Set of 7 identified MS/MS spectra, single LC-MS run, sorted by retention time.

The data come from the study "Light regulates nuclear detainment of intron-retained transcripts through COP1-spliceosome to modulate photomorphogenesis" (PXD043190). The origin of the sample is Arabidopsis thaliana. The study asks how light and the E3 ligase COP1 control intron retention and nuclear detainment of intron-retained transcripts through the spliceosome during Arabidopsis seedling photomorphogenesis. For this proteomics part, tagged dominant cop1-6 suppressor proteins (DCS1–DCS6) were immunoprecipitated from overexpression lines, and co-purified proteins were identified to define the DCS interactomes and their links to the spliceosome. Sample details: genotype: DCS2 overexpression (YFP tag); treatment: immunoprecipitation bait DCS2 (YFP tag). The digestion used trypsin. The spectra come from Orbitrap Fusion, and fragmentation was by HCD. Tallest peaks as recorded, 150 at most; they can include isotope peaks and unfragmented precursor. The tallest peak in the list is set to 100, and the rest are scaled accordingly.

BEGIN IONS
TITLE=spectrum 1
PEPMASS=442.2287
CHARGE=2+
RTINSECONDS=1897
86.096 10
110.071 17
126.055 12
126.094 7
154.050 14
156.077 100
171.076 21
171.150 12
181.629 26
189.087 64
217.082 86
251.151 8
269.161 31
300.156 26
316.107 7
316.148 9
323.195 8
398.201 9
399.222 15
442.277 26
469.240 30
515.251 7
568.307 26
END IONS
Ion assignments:
ion	m/z
imm(L/I)	86.096
imm(H)	110.071
y_1	156.077
a_2	189.087
b_2	217.082
y_2-H2O	251.151
y_2	269.161
VAE internal	300.156
b_3	316.148
y_3	398.201
EVVA internal	399.222
y_4	469.240
y_5	568.307
Match: SEVVAEIH
Assignment confidence: 0.99
PTMs: none
Monoisotopic mass: 882.4447 Da
Specificity: one end was not made by the enzyme

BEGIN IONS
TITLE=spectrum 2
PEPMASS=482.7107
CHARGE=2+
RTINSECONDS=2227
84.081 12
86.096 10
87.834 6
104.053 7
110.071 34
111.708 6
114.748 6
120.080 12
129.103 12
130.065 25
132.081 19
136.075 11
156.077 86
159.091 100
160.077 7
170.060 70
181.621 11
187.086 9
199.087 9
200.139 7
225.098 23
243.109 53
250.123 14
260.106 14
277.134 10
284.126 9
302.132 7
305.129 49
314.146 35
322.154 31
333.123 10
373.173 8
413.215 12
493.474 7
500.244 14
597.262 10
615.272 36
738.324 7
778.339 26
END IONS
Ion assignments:
ion	m/z
imm(H)	110.071
imm(Y)	136.075
y_1	156.077
imm(W)	159.091
y_2-H2O	225.098
y_2	243.109
y_3	314.146
a_2	322.154
DSVA internal	373.173
y_4	413.215
y_5	500.244
y_6-H2O	597.262
y_6	615.272
y_7	778.339
Match: WYDSVASH
Assignment confidence: 0.99
PTMs: none
Monoisotopic mass: 963.4086 Da
Specificity: one end was not made by the enzyme

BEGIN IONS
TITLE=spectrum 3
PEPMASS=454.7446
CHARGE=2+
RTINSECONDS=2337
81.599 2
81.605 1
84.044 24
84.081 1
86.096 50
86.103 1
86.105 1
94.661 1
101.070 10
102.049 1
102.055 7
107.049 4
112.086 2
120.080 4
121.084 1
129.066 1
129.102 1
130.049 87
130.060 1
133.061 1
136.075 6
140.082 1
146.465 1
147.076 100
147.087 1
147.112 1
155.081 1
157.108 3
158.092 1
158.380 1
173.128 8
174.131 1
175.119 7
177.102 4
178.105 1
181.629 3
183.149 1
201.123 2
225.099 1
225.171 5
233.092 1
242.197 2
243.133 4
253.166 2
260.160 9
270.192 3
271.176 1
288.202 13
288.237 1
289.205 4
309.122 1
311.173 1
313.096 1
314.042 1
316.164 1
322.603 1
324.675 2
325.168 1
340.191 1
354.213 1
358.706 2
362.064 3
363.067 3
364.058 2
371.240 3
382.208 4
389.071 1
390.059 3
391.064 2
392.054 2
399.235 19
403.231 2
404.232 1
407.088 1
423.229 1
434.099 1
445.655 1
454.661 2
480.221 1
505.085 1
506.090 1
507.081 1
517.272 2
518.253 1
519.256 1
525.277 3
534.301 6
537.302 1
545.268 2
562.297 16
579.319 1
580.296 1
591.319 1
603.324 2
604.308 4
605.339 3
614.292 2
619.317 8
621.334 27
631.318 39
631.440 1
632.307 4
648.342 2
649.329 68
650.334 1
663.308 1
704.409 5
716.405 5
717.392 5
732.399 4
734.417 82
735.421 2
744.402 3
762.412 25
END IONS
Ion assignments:
ion	m/z
imm(E-H2O)	84.044
imm(L/I)	86.096
imm(Q)	101.070
imm(E)	102.055
imm(R-NH3)	112.086
y_1-H2O	129.066
y_1-NH3	130.049
imm(Y)	136.075
y_1	147.076
SL-CO internal	173.128
SL-CO internal+i	174.131
SL internal	201.123
a_2	242.197
y_2-NH3	243.133
b_2-NH3	253.166
y_2	260.160
b_2	270.192
b_5-H2O^2	316.164
b_5^2	325.168
a_3	371.240
b_3-NH3	382.208
b_3	399.235
a_4	534.301
b_4-NH3	545.268
b_4	562.297
a_5	621.334
b_5-H2O	631.318
b_5-NH3	632.307
b_5	649.329
b_5+i	650.334
a_6	734.417
a_6+i	735.421
b_6-H2O	744.402
b_6	762.412
Match: RIEYSLQ
Assignment confidence: 0.95
PTMs: none
Monoisotopic mass: 907.4763 Da
Specificity: one end was not made by the enzyme

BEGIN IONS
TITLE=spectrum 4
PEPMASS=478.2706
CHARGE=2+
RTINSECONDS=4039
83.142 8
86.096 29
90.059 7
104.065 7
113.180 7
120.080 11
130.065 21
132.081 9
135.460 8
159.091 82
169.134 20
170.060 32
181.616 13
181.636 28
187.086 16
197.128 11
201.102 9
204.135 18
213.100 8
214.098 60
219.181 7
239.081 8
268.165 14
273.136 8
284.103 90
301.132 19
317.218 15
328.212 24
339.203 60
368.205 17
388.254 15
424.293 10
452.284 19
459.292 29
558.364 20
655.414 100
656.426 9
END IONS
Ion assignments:
ion	m/z
imm(L/I)	86.096
imm(W)	159.091
PV-CO internal	169.134
PV internal	197.128
y_2	204.135
PVA internal	268.165
a_2	273.136
b_2-NH3	284.103
b_2	301.132
y_3	317.218
y_7^2	328.212
PVAA internal	339.203
y_4	388.254
PVAAI internal	452.284
y_5	459.292
y_6	558.364
y_7	655.414
Match: WNPVAAIGK
Assignment confidence: 0.99
PTMs: none
Monoisotopic mass: 954.5287 Da
Specificity: one end was not made by the enzyme

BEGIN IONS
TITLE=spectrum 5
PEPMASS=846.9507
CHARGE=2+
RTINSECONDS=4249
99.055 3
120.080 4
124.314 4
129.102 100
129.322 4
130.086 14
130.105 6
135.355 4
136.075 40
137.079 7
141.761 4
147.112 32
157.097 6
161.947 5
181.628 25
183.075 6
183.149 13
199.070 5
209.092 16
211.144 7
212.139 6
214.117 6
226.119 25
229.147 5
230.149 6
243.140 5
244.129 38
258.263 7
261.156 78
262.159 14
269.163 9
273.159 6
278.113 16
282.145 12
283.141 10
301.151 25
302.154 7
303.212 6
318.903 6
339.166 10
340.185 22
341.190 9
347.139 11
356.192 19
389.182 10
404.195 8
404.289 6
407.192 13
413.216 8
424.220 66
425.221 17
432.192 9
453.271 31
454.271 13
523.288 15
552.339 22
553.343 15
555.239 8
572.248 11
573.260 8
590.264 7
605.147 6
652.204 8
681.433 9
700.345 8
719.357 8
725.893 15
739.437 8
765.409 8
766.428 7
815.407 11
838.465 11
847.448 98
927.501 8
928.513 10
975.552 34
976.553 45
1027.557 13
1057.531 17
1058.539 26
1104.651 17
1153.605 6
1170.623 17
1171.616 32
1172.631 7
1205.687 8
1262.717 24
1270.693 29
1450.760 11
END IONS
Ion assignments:
ion	m/z
y_1-H2O	129.102
y_1-NH3	130.086
y_1-H2O+i	130.105
imm(Y)	136.075
imm(Y)+i	137.079
y_1	147.112
GVG internal	214.117
b_3-H2O	226.119
b_3	244.129
y_2	261.156
y_2+i	262.159
b_4-H2O	283.141
b_4	301.151
b_4+i	302.154
PLE internal	340.185
PLE internal+i	341.190
GMGT internal	347.139
a_5	404.195
y_3-NH3	407.192
y_3	424.220
y_3+i	425.221
b_5	432.192
PLEL internal	453.271
PLEL internal+i	454.271
y_4	523.288
PLELV internal	552.339
PLELV internal+i	553.343
b_7-H2O	572.248
b_7	590.264
b_8-H2O	700.345
y_6	765.409
b_9	815.407
y_8	975.552
b_11	1057.531
b_12-NH3	1153.605
b_12	1170.623
Match: SGVGMGTKPLELVYNK
Assignment confidence: 0.99
PTMs: none
Monoisotopic mass: 1691.8916 Da
Specificity: one end was not made by the enzyme

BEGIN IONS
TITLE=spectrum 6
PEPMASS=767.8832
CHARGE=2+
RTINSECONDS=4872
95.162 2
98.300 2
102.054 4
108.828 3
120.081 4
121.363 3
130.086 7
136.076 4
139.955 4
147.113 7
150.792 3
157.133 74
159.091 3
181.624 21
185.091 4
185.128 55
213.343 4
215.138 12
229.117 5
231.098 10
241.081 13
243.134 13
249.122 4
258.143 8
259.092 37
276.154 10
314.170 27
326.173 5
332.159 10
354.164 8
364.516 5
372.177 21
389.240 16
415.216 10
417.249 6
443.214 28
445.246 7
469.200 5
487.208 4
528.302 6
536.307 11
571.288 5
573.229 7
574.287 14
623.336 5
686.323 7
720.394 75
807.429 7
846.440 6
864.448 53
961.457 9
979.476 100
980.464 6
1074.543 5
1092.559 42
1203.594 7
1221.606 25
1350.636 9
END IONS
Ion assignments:
ion	m/z
imm(E)	102.054
imm(F)	120.081
y_1-NH3	130.086
y_1	147.113
a_2	157.133
SP internal	185.091
b_2	185.128
LE-CO internal	215.138
ID internal	229.117
EE-CO internal	231.098
EE-H2O internal	241.081
LE internal	243.134
y_2-H2O	258.143
EE internal	259.092
y_2	276.154
b_3	314.170
PSF internal	332.159
LEE-H2O internal	354.164
LEE internal	372.177
y_3	389.240
b_4	443.214
PSFL internal	445.246
EEID internal	487.208
y_4	536.307
PSFLE internal	574.287
y_5	623.336
y_6	720.394
y_7	807.429
y_8-H2O	846.440
y_8	864.448
y_9-H2O	961.457
y_9	979.476
y_10-H2O	1074.543
y_10	1092.559
y_11-H2O	1203.594
y_11	1221.606
y_12	1350.636
Match: ALEEIDGSPSFLEK
Assignment confidence: 0.99
PTMs: none
Monoisotopic mass: 1533.7563 Da
Specificity: one end was not made by the enzyme

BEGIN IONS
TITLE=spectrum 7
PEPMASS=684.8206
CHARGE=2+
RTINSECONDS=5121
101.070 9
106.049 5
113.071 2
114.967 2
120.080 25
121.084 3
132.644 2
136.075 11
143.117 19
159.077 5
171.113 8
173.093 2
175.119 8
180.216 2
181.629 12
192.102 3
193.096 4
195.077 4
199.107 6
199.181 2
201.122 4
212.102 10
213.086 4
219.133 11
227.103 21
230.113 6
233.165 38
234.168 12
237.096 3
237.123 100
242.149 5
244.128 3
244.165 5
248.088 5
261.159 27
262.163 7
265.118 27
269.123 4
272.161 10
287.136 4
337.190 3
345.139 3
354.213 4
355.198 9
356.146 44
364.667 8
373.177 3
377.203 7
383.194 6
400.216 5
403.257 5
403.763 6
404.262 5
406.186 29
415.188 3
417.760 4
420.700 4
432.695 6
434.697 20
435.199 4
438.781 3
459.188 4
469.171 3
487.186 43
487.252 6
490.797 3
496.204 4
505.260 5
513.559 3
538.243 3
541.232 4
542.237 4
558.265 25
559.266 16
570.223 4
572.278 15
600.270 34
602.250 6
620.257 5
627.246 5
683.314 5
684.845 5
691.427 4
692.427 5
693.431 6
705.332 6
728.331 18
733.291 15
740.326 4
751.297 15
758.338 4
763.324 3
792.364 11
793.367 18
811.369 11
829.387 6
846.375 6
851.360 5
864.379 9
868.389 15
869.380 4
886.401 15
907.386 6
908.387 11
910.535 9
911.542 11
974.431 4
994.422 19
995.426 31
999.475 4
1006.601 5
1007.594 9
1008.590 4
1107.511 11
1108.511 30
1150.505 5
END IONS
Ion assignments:
ion	m/z
imm(Q)	101.070
y_1	106.049
imm(Y)	136.075
y_2-H2O	201.122
y_2	219.133
a_2	237.123
b_2	265.118
QTG-H2O internal	269.123
TGI internal	272.161
QTG internal	287.136
PEE internal	356.146
y_4	377.203
IQTG internal	400.216
PEEM internal	487.186
y_5-H2O	487.252
y_5	505.260
PEEMI internal	600.270
b_5-H2O	602.250
b_5	620.257
PEEMIQ internal	728.331
b_6-H2O	733.291
b_6	751.297
b_7-H2O	846.375
b_7	864.379
b_8-H2O	974.431
b_10	1150.505
Match: TYPEEMIQTGIS
Assignment confidence: 0.90
PTMs: none
Monoisotopic mass: 1367.6279 Da
Specificity: one end was not made by the enzyme